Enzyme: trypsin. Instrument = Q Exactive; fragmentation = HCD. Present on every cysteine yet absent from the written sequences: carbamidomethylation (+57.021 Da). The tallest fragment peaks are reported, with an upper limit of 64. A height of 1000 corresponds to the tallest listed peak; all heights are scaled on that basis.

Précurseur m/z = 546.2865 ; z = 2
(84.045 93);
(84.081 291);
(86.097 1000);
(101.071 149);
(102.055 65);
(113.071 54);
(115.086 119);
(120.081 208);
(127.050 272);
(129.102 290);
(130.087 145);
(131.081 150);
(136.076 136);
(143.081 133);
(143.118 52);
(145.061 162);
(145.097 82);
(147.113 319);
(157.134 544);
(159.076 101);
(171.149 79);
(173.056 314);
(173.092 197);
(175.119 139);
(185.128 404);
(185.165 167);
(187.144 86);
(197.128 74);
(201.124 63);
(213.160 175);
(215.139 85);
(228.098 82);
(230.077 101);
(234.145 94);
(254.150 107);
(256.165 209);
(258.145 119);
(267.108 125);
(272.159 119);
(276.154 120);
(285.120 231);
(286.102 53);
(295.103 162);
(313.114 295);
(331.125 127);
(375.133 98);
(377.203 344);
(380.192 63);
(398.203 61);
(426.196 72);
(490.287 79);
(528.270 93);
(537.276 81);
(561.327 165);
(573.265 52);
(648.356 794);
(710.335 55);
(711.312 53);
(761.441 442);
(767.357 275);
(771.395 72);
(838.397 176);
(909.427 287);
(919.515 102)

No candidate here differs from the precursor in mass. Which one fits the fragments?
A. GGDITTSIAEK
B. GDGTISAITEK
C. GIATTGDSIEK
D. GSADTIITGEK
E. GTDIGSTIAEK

Option B, GDGTISAITEK. Compare the matched b and y ions: 4 for A, 11 for B, 2 for C, 5 for D and 5 for E.

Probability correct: 99%
Peak labels: [(84.05, "Imm-E-H2O"), (84.08, "Imm-K-NH3"), (86.10, "Imm-L/I"), (102.06, "Imm-E"), (129.10, "y1-H2O"), (130.09, "y1-NH3"), (131.08, "int GT-CO"), (145.06, "a2"), (147.11, "y1"), (157.13, "int AI-CO"), (159.08, "int GT"), (173.06, "b2"), (185.13, "int AI"), (187.14, "int TI-CO"), (197.13, "int TI-H2O"), (201.12, "int IS"), (215.14, "int TI"), (230.08, "b3"), (258.15, "y2-H2O"), (272.16, "y5-H2O^2+"), (276.15, "y2"), (313.11, "b4-H2O"), (331.13, "b4"), (377.20, "y3"), (426.20, "b5-H2O"), (490.29, "y4"), (537.28, "parent-H2O^2+"), (561.33, "y5"), (648.36, "y6"), (761.44, "y7"), (919.52, "y9")]